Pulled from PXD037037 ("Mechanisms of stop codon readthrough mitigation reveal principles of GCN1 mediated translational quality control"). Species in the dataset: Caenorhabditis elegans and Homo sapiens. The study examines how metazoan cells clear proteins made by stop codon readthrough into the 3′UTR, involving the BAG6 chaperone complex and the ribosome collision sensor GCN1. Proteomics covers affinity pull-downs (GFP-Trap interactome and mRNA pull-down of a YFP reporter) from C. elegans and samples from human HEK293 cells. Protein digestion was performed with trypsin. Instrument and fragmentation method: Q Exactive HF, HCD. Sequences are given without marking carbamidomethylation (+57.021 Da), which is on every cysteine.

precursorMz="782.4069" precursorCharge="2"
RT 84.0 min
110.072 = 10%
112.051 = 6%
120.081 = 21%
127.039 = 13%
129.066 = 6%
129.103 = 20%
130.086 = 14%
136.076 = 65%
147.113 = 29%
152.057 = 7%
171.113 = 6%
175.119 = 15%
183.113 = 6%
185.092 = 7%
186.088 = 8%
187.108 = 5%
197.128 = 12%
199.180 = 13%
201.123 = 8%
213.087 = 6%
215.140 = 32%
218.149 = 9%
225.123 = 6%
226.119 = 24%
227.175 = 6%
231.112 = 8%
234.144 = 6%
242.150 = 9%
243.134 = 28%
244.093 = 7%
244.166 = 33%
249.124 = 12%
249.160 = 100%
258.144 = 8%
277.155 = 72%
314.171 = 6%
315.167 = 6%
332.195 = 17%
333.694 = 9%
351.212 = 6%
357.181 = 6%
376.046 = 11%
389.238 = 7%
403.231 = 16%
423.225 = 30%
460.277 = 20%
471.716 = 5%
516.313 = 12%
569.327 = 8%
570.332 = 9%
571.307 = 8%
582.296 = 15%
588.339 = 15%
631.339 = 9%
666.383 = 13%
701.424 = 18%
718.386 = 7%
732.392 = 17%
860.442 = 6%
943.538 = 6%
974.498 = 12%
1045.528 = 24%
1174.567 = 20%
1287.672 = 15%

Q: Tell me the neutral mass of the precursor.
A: Neutral mass = 2 × (m/z − 1.00728) = 1562.799 Da.

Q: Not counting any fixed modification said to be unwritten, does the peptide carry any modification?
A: No modification to report.

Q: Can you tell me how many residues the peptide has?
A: 14 residues long.

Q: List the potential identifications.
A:
1. YIIEANQTDLANAK (99%)

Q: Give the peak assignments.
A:
m/z 147.113: y1
m/z 218.149: y2
m/z 332.195: y3
m/z 403.231: y4
m/z 516.313: y5
m/z 631.339: y6
m/z 732.392: y7
m/z 860.442: y8
m/z 974.498: y9
m/z 1045.528: y10
m/z 1174.567: y11
m/z 1287.672: y12
m/z 277.155: b2
m/z 129.103: y1-H2O
m/z 130.086: y1-NH3
m/z 201.123: y2-NH3
m/z 315.167: y3-NH3
m/z 249.160: a2
m/z 186.088: int. AN
m/z 199.180: int. II-CO
m/z 215.140: int. IE-CO
m/z 225.123: int. IE-H2O
m/z 227.175: int. II
m/z 243.134: int. IE
m/z 314.171: int. IEA
m/z 136.076: Imm-Y

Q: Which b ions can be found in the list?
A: b2.

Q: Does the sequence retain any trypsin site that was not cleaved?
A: Zero missed sites.

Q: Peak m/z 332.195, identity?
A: m/z 332.195: y3, the last 3 residues (NAK), charge 1+.

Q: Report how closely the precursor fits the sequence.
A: Error in ppm: +3.3 (calculated m/z 782.4043).